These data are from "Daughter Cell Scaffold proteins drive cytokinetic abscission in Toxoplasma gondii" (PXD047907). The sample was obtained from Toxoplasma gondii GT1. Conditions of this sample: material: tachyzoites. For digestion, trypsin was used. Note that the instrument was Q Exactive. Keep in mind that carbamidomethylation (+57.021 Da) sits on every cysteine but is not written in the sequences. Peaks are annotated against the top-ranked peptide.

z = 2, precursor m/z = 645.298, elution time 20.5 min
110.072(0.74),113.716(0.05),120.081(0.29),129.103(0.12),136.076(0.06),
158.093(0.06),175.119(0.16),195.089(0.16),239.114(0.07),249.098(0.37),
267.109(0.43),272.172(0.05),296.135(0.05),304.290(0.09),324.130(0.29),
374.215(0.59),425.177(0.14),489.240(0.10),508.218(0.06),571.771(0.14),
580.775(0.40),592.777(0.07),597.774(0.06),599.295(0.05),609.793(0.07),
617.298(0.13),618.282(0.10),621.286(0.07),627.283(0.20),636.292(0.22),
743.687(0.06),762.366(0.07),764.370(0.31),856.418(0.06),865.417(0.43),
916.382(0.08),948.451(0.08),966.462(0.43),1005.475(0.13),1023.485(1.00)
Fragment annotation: 175.119: y1; 764.370: y6; 865.417: y7; 296.135: b3; 425.177: b4; 158.093: y1-NH3; 508.218: b5-H2O; 636.292: precursor-H2O²⁺; 110.072: immonium H
Matches: {"GTHETKDQSMR": "fairly high, 90%"}
Mods: none; Chemical formula: C50H84N18O20S; Backbone bonds with an ion: 4 of 10; Order taken from the database: G1-H3, K6-M10